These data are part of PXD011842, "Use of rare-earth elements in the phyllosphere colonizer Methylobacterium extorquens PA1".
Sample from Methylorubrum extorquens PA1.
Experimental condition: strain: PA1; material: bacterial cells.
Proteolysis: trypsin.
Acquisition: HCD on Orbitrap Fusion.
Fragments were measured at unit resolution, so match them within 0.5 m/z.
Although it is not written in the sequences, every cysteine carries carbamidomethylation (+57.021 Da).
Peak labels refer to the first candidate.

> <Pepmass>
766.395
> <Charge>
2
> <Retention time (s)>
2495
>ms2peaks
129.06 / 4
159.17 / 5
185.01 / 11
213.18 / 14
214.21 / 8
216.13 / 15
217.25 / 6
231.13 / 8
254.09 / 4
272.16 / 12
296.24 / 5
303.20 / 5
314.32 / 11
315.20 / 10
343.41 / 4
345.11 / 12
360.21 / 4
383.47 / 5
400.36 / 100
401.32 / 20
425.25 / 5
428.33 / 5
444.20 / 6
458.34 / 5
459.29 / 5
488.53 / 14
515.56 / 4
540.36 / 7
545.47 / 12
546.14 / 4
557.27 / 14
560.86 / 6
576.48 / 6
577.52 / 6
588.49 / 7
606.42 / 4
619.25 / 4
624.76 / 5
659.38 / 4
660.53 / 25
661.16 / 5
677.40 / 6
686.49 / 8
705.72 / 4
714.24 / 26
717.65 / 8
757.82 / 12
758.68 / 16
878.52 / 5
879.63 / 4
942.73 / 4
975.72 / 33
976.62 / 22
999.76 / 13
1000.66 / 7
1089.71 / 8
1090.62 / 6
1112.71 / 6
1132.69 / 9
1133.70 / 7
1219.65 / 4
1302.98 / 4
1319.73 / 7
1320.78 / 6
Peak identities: 303.20 (y2); 400.36 (y3); 515.56 (y4); 878.52 (y7); 975.72 (y8); 488.53 (y8^2+); 1089.71 (y9); 545.47 (y9^2+); 1319.73 (y11); 660.53 (y11^2+); 213.18 (b2); 314.32 (b3); 557.27 (b5); 1132.69 (b10); 383.47 (y3-NH3); 296.24 (b3-H2O); 425.25 (b4-H2O); 540.36 (b5-NH3); 999.76 (b9-H2O); 185.01 (a2); 757.82 (prec-H2O^2+); 401.32 (y3 M+1); 976.62 (y8 M+1); 1090.62 (y9 M+1); 1133.70 (b10 M+1); 1320.78 (y11 M+1)
Top candidate: VLTENPSEFDPRK (99%)
Molecular formula: C67H106N18O23; Monoisotopic mass: 1530.7678 Da; Matched intensity: 59%; Backbone bonds with an ion: 8 of 12; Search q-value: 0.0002; From protein: Fructose-1,6-bisphosphate aldolase (fba, A0A1S1NYK5); Location: 291-303; Organism: Methylorubrum extorquens